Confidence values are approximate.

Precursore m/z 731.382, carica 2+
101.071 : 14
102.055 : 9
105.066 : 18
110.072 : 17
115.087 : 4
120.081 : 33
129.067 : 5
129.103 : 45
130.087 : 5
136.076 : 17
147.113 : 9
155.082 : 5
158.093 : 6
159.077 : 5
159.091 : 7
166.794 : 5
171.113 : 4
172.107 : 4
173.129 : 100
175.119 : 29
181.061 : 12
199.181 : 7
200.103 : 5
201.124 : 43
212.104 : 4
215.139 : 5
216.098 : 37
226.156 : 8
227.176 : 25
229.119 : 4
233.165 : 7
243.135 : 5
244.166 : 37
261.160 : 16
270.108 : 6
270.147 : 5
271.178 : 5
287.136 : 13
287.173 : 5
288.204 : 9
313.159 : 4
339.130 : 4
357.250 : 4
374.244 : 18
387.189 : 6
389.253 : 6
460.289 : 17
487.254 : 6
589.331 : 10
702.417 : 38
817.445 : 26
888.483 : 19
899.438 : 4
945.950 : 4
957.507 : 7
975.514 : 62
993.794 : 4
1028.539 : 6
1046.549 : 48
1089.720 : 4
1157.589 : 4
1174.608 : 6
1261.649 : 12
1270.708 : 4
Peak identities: y(1)+ +R = 175.12, y(2)+ +L = 288.20, y(3)+ +T = 389.25, y(4)+ +A = 460.29, y(5)+ +E = 589.33, y(6)+ +L = 702.42, y(7)+ +D = 817.45, y(8)+ +A = 888.48, y(9)+ +S = 975.51, y(10)+ +A = 1046.55, y(11)+ +Q = 1174.61, y(12)+ +S = 1261.65, b(2)+ +SL = 201.12, b(5)+ +SQA = 487.25, y(1)-NH3+ = 158.09, y(2)-NH3+ = 271.18, y(9)-H2O+ = 957.51, y(10)-H2O+ = 1028.54, y(11)-NH3+ = 1157.59, b(3)-H2O+ = 270.15, a(2)+ = 173.13, AS internal = 159.08, QA-CO internal = 172.11, QA internal = 200.10, TL internal = 215.14, SQ internal = 216.10, DL internal = 229.12, LE internal = 243.14, SQA internal = 287.14, SADL internal = 387.19, imm(Q) = 101.07, imm(E) = 102.06
Matches:
#1 SLSQASADLEATLR [0.99]
Formula: C60H104N18O24
Monoisotopic mass: 1460.7471 Da
Explained intensity: 62%
Protein match: E3 ubiquitin/ISG15 ligase TRIM25 (TRIM25, Q14258)
Position in protein: 190-203
Species: Homo sapiens
Neutral mass: 1460.749 Da
Order taken from the database: S1-L2

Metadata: The biological material was derived from Homo sapiens. Sample conditions: clinical group: histologically normal; time: adult; material: B cells; extract: basic reversed-phase peptide fractionation; method: basic reversed-phase fractionation, LTQ Orbitrap Velos; fraction: 27. Frag. method: HCD.